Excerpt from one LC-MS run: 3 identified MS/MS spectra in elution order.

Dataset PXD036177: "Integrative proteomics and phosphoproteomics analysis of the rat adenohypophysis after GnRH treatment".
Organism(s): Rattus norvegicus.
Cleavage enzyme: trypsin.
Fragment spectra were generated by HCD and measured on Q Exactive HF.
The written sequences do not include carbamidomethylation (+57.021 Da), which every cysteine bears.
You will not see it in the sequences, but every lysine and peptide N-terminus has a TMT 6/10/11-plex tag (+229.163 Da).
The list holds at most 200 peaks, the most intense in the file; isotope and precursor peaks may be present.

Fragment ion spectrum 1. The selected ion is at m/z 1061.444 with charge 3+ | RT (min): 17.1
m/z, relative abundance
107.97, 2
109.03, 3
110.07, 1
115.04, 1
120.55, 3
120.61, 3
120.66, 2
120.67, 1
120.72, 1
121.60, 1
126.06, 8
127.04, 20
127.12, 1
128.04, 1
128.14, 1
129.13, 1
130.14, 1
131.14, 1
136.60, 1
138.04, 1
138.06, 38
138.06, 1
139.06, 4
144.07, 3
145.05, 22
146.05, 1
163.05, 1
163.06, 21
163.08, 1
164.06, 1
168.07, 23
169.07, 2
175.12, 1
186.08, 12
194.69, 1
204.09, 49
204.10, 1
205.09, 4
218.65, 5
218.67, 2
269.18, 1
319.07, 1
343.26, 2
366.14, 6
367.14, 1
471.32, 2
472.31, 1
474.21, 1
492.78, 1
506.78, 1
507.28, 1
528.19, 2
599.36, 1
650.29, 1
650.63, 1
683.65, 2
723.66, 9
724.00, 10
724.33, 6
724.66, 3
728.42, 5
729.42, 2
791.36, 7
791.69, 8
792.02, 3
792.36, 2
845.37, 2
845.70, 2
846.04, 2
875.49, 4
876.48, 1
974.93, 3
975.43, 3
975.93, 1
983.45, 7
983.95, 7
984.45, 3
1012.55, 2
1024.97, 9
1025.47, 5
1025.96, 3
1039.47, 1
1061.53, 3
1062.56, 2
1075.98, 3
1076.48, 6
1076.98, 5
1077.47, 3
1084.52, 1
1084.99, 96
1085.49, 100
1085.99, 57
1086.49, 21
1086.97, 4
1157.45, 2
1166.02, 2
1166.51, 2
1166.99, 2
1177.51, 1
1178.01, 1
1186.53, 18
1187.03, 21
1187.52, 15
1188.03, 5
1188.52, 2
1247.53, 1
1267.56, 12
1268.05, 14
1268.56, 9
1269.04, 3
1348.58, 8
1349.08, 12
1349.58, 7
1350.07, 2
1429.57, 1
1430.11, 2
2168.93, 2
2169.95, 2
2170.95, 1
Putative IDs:
#1 LQQEFHCCGSN(+1216.42)NSR [probable, 90%]
Peaks accounted for: 343.26 (b1); 471.32 (b2); 728.42 (b4); 875.49 (b5); 1012.55 (b6); 506.78 (b6^2); 138.06 (ox HexNAc fragment); 144.07 (ox HexNAc fragment); 168.07 (ox HexNAc-2H2O); 186.08 (ox HexNAc-H2O); 204.09 (ox HexNAc); 366.14 (ox HexHexNAc); 723.66 (Y1^3); 791.36 (Y2^3); 983.45 (Y0^2); 1084.99 (Y1^2); 1186.53 (Y2^2); 1267.56 (Y3^2); 1348.58 (Y4^2); 110.07 (Imm-H); 127.12 (tag reporter); 128.14 (tag reporter); 129.13 (tag reporter); 130.14 (tag reporter); 131.14 (tag reporter); 139.06 (ox HexNAc fragment 13C); 169.07 (ox HexNAc-2H2O 13C); 205.09 (ox HexNAc 13C); 367.14 (ox HexHexNAc 13C); 507.28 (b6^2 13C); 724.00 (Y1^3 13C); 724.33 (Y1^3 13C2); 724.66 (Y1^3 13C3); 729.42 (b4 13C); 791.69 (Y2^3 13C); 792.02 (Y2^3 13C2); 792.36 (Y2^3 13C3); 983.95 (Y0^2 13C); 984.45 (Y0^2 13C2); 1085.49 (Y1^2 13C); 1085.99 (Y1^2 13C2); 1086.49 (Y1^2 13C3); 1187.03 (Y2^2 13C); 1187.52 (Y2^2 13C2); 1188.03 (Y2^2 13C3); 1349.08 (Y4^2 13C); 1349.58 (Y4^2 13C2); 1350.07 (Y4^2 13C3)

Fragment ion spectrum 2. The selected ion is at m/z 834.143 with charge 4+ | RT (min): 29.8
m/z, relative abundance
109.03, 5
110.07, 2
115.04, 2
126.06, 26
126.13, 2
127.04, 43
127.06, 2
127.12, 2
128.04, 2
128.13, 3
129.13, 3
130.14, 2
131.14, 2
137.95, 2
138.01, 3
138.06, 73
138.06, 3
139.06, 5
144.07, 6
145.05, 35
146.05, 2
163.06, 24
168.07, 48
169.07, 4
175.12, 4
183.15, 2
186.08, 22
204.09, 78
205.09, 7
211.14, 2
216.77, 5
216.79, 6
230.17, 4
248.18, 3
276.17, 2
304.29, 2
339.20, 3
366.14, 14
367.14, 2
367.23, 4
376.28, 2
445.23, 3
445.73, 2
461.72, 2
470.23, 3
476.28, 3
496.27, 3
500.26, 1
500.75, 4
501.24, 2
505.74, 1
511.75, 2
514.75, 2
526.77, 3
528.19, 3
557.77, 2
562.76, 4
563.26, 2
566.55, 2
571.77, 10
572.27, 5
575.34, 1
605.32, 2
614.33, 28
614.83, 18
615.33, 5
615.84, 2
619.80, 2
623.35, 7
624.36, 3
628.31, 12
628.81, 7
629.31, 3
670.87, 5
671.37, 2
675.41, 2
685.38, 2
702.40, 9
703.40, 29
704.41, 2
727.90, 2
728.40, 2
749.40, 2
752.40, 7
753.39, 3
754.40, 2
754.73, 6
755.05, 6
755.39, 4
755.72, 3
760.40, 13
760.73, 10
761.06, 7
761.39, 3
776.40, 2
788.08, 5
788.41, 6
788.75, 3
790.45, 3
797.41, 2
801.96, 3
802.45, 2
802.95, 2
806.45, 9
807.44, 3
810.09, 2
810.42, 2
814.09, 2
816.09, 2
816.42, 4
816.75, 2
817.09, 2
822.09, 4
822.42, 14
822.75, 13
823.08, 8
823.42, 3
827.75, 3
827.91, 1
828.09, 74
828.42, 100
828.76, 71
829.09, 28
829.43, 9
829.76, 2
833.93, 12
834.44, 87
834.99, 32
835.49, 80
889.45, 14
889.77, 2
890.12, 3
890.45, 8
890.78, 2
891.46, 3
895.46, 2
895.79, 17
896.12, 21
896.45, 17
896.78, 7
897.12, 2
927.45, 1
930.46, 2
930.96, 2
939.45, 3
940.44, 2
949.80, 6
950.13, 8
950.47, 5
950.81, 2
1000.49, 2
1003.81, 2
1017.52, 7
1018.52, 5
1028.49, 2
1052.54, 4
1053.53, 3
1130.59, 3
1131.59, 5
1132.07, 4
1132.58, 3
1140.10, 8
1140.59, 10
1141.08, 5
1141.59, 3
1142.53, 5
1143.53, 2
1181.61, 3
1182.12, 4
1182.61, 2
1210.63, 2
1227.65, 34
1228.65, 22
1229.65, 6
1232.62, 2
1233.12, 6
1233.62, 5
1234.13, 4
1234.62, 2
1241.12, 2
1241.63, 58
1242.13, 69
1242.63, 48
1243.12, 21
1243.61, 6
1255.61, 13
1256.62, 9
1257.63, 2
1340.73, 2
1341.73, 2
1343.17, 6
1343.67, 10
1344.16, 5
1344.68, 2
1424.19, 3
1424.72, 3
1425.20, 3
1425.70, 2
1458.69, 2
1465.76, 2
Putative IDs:
#1 HEN(+1054.37)NTNLPIQHEFSLTR [probable, 90%]
Peaks accounted for: 175.12 (y1); 276.17 (y2); 476.28 (y4); 623.35 (y5); 752.40 (y6); 889.45 (y7); 445.23 (y7^2); 1017.52 (y8); 1130.59 (y9); 1227.65 (y10); 614.33 (y10^2); 1340.73 (y11); 670.87 (y11^2); 727.90 (y12^2); 367.23 (b1); 496.27 (b2); 939.45 (b6); 470.23 (b6^2); 1052.54 (b7); 526.77 (b7^2); 500.75 (y8-NH3^2); 1210.63 (y10-NH3); 605.32 (y10-H2O^2); 461.72 (b6-NH3^2); 138.06 (ox HexNAc fragment); 144.07 (ox HexNAc fragment); 168.07 (ox HexNAc-2H2O); 186.08 (ox HexNAc-H2O); 204.09 (ox HexNAc); 366.14 (ox HexHexNAc); 528.19 (ox Hex2HexNAc); 760.40 (Y0^3); 828.09 (Y1^3); 895.79 (Y2^3); 949.80 (Y3^3); 1140.10 (Y0^2); 1241.63 (Y1^2); 1343.17 (Y2^2); 1424.19 (Y3^2); 183.15 (internal-LP-CO); 211.14 (internal-LP); 339.20 (internal-PIQ); 110.07 (Imm-H); 230.17 (tag ion); 126.13 (tag reporter); 127.12 (tag reporter); 128.13 (tag reporter); 129.13 (tag reporter); 130.14 (tag reporter); 131.14 (tag reporter); 139.06 (ox HexNAc fragment 13C); 169.07 (ox HexNAc-2H2O 13C); 205.09 (ox HexNAc 13C); 367.14 (ox HexHexNAc 13C); 445.73 (y7^2 13C); 614.83 (y10^2 13C); 615.33 (y10^2 13C2); 624.36 (y5 13C); 671.37 (y11^2 13C); 728.40 (y12^2 13C); 760.73 (Y0^3 13C); 761.06 (Y0^3 13C2); 761.39 (Y0^3 13C3); 828.42 (Y1^3 13C); 828.76 (Y1^3 13C2); 829.09 (Y1^3 13C3); 896.12 (Y2^3 13C); 896.45 (Y2^3 13C2); 896.78 (Y2^3 13C3); 940.44 (b6 13C); 950.13 (Y3^3 13C); 950.47 (Y3^3 13C2); 950.81 (Y3^3 13C3); 1018.52 (y8 13C); 1053.53 (b7 13C); 1228.65 (y10 13C); 1229.65 (y10 13C2); 1242.13 (Y1^2 13C); 1242.63 (Y1^2 13C2); 1243.12 (Y1^2 13C3); 1341.73 (y11 13C); 1343.67 (Y2^2 13C)

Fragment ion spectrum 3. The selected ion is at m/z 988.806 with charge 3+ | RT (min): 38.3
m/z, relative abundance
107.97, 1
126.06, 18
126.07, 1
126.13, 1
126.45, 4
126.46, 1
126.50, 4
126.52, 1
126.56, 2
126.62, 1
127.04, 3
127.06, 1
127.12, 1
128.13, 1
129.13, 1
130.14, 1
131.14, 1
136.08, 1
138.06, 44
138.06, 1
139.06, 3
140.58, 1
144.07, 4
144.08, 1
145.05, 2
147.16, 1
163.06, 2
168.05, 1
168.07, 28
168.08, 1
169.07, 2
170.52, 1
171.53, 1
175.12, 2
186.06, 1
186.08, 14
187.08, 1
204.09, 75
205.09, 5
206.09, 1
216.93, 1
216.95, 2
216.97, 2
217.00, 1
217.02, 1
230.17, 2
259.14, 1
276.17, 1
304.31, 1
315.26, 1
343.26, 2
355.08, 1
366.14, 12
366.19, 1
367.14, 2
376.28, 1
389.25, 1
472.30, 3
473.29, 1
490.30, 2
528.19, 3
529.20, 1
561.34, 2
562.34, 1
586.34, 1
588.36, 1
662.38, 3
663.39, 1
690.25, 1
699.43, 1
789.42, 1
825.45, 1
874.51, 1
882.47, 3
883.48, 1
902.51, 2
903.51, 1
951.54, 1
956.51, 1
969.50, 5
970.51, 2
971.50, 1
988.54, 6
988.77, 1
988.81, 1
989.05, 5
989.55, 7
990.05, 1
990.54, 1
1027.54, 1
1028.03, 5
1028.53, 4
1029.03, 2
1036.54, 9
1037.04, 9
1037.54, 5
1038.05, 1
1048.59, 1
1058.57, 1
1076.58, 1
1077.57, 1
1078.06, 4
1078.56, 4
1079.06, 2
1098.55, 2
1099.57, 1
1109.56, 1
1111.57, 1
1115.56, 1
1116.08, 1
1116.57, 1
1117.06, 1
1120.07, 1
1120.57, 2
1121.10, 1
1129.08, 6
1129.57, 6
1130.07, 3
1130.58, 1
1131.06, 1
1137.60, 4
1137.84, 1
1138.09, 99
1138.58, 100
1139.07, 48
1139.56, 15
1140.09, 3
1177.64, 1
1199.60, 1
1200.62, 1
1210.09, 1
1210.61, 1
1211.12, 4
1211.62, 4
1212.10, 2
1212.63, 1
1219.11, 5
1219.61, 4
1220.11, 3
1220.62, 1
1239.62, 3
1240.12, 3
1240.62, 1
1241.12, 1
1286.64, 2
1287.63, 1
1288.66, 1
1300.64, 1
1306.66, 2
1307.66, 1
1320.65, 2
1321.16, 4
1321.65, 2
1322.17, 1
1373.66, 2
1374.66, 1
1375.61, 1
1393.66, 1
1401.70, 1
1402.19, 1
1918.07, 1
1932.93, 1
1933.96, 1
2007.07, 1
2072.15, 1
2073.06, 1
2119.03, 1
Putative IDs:
#1 LENLSSTESGYTATLTR plus an N-glycan near 892 Da; its composition is open [probable, 90%]
Peaks accounted for: 175.12 (y1); 276.17 (y2); 490.30 (y4); 561.34 (y5); 662.38 (y6); 825.45 (y7); 882.47 (y8); 969.50 (y9); 1098.55 (y10); 1199.60 (y11); 1286.64 (y12); 1373.66 (y13); 343.26 (b1); 472.30 (b2); 699.43 (b4); 138.06 (ox HexNAc fragment); 144.07 (ox HexNAc fragment); 168.07 (ox HexNAc-2H2O); 186.08 (ox HexNAc-H2O); 204.09 (ox HexNAc); 366.14 (ox HexHexNAc); 528.19 (ox Hex2HexNAc); 1036.54 (Y0^2); 1138.09 (Y1^2); 1239.62 (Y2^2); 1320.65 (Y3^2); 988.81 (prec^3); 230.17 (tag ion); 126.13 (tag reporter); 127.12 (tag reporter); 128.13 (tag reporter); 129.13 (tag reporter); 130.14 (tag reporter); 131.14 (tag reporter); 139.06 (ox HexNAc fragment 13C); 169.07 (ox HexNAc-2H2O 13C); 187.08 (ox HexNAc-H2O 13C); 205.09 (ox HexNAc 13C); 206.09 (ox HexNAc 13C2); 367.14 (ox HexHexNAc 13C); 529.20 (ox Hex2HexNAc 13C); 562.34 (y5 13C); 663.39 (y6 13C); 883.48 (y8 13C); 970.51 (y9 13C); 971.50 (y9 13C2); 1037.04 (Y0^2 13C); 1037.54 (Y0^2 13C2); 1038.05 (Y0^2 13C3); 1138.58 (Y1^2 13C); 1139.07 (Y1^2 13C2); 1240.12 (Y2^2 13C); 1240.62 (Y2^2 13C2); 1241.12 (Y2^2 13C3); 1287.63 (y12 13C); 1321.16 (Y3^2 13C); 1321.65 (Y3^2 13C2); 1374.66 (y13 13C)